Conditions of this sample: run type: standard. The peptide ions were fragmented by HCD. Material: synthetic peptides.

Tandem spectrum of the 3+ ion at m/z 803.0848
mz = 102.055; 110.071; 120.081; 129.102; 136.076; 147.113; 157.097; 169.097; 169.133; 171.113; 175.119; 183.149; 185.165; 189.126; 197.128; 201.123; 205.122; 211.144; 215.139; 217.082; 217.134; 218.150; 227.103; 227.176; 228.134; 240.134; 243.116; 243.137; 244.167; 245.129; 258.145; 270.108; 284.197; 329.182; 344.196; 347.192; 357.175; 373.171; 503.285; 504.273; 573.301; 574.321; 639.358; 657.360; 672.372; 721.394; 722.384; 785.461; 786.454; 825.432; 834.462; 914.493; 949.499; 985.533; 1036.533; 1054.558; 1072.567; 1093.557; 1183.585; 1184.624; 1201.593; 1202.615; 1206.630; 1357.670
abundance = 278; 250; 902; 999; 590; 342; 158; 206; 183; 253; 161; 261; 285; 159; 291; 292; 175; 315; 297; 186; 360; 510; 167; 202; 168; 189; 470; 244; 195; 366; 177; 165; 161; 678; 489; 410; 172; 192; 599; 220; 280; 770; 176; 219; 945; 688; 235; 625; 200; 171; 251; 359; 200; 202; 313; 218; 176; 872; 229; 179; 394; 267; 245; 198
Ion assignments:
ion	m/z
y1 +K	147.11
y2 +A	218.15
y3 +E	347.19
y5 +GV	503.29
y6 +A	574.32
y7 +F	721.39
y8 +L	834.46
y9 +D	949.50
y10 +S	1036.53
y11 +G	1093.56
y12 +I	1206.63
b2 +KE	258.15
b3 +A	329.18
b5 +PF	573.30
b6 +V	672.37
b7 +L	785.46
b8 +E	914.49
b9 +A	985.53
b10 +S	1072.57
b11 +E	1201.59
y1-18	129.10
y2-17	201.12
y5-18^2	243.14
b2-18	240.13
b10-18	1054.56
b11-18	1183.59
int GV	157.10
int AP	169.10
int IG	171.11
int SE	217.08
int PF-28	217.13
int AGV	228.13
int PF	245.13
int PFV	344.20
int AGVE	357.18
int IGSD	373.17
int PFVLEA	657.36
imm. E	102.06
imm. F	120.08
Peptide call: KEAPFVLEASEIGSDLFAGVEAK
Certainty: 99%
PTMs: none; Formula: C109H171N25O36; Calculated monoisotopic mass: 2406.2319 Da; Share of listed intensity explained: 72%; Residues whose order the peaks leave open: K1-E2, P4-F5, G19-V20